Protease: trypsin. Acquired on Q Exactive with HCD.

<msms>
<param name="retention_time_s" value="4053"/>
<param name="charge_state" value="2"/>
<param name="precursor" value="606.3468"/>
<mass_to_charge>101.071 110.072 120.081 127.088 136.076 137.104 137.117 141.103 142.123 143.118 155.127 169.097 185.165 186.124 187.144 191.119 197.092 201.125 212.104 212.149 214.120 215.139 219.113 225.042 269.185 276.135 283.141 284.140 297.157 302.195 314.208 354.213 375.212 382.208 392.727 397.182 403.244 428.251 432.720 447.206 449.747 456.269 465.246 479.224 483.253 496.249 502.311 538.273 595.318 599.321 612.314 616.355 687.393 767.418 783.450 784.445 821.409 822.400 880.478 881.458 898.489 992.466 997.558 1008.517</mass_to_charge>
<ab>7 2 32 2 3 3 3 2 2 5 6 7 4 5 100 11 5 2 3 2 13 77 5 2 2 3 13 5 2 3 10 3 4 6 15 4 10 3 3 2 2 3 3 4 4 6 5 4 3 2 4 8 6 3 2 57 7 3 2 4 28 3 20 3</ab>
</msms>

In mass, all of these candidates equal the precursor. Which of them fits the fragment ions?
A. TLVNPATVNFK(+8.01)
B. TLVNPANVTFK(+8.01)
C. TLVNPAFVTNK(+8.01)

Selected: B, TLVNPANVTFK(+8.01). Match counts for b and y ions: 12 for A, 14 for B and 11 for C.

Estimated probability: 99%
Explained peaks:
- Imm-F, 120.081
- y1-H2O, 137.117
- internal-PA-CO, 141.103
- y1, 155.127
- internal-PA, 169.097
- internal-VN-CO, 186.124
- a2, 187.144
- internal-VT, 201.125
- internal-NP, 212.104
- internal-VN, 214.120
- b2, 215.139
- internal-NPA, 283.141
- y2, 302.195
- b3, 314.208
- internal-VNPA, 382.208
- y7 2+, 392.727
- internal-NPAN, 397.182
- y3, 403.244
- b4, 428.251
- y8 2+, 449.747
- y4, 502.311
- y5, 616.355
- y6, 687.393
- y7-NH3, 767.418
- y7, 784.445
- y8-H2O, 880.478
- y8-NH3, 881.458
- y8, 898.489
- y9, 997.558